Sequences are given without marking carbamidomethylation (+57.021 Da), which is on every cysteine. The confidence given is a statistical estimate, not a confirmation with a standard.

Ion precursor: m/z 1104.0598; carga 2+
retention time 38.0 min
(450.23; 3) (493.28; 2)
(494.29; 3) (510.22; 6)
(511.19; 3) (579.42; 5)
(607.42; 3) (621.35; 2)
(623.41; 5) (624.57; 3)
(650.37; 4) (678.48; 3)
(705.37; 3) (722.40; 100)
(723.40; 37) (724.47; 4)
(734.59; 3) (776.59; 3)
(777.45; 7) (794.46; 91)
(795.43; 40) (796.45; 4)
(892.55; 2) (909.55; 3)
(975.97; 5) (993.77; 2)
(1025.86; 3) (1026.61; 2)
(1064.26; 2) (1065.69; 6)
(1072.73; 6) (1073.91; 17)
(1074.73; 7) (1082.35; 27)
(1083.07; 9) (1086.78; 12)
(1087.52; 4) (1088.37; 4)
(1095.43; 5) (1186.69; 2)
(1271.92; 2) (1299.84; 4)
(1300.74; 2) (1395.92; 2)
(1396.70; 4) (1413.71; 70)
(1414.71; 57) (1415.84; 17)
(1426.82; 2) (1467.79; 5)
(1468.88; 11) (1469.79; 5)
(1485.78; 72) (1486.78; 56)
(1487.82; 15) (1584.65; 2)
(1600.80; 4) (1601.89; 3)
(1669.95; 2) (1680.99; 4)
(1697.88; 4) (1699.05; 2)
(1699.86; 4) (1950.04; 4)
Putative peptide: TRHVLDWLNYDGNLPTHR (almost certain)
Modified residues: none; Calculated monoisotopic mass: 2206.1032 Da; Mass error: +0.8 ppm; Intensity explained: 76%; Bonds covered: 9 of 17; Protein: Uncharacterized protein (Tb10.6k15.3290, Q38AM5); Protein's organism: Trypanosoma brucei; Observed mass: 2206.105 Da
Interpreted peaks:
| m/z | ion |
|---|---|
| 493.28 | y4-NH3 |
| 494.29 | b4 |
| 510.22 | y4 |
| 579.42 | a5 |
| 607.42 | b5 |
| 623.41 | y5 |
| 705.37 | b6-NH3 |
| 722.40 | b6 |
| 723.40 | b6 13C |
| 777.45 | y7-NH3 |
| 794.46 | y7 |
| 795.43 | y7 13C |
| 892.55 | y8-NH3 |
| 909.55 | y8 |
| 1186.69 | y10 |
| 1396.70 | b11-NH3 |
| 1413.71 | b11 |
| 1414.71 | b11 13C |
| 1467.79 | y12-H2O |
| 1468.88 | y12-NH3 |
| 1469.79 | y12-NH3 13C |
| 1485.78 | y12 |
| 1486.78 | y12 13C |
| 1584.65 | b13 |
| 1600.80 | y13 |
| 1601.89 | y13 13C |
| 1669.95 | a14 |
| 1680.99 | b14-NH3 |
| 1697.88 | b14 |
| 1699.05 | b14 13C |
| 1950.04 | y16 |

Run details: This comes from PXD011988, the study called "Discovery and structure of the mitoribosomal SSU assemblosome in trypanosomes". Organism: Trypanosoma brucei brucei TREU927. Recorded for this sample: strain: TREU927; material: affinity-purified mitoribosomal small subunit assembly intermediate. Digest: trypsin. Mass spectrometer: LTQ Orbitrap Elite. Fragment masses are of low resolution, good to about 0.5 m/z.